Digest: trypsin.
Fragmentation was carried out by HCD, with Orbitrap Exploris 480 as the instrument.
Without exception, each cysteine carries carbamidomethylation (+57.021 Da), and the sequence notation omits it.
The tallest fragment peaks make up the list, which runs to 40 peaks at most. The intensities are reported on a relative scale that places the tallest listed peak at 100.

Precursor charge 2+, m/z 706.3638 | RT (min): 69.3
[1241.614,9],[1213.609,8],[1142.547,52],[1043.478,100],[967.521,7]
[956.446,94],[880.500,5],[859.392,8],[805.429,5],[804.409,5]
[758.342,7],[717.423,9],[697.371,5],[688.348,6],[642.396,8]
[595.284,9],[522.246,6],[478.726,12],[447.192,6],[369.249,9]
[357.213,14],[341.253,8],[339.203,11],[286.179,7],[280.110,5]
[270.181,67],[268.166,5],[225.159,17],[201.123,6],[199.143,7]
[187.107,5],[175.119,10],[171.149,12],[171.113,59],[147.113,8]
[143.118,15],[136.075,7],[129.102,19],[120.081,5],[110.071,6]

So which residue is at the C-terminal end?
That is arginine (R).

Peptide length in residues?
The peptide is 13 residues long.

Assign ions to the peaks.
175.119 = y1+ +R; 595.284 = y5+; 758.342 = y6+ +Y; 859.392 = y7+ +T; 956.446 = y8+ +P; 478.726 = y8++; 1043.478 = y9+ +S; 522.246 = y9++; 1142.547 = y10+ +V; 1241.614 = y11+ +V; 171.113 = b2+ +VA; 270.181 = b3+ +V; 369.249 = b4+ +V; 143.118 = a2+; 341.253 = a4+; 171.149 = int VV-CO; 187.107 = int VS; 199.143 = int VV; 357.213 = int AVVS; 136.075 = immonium Y

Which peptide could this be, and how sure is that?
VAVVSPTYGEYAR
Conf.: 99%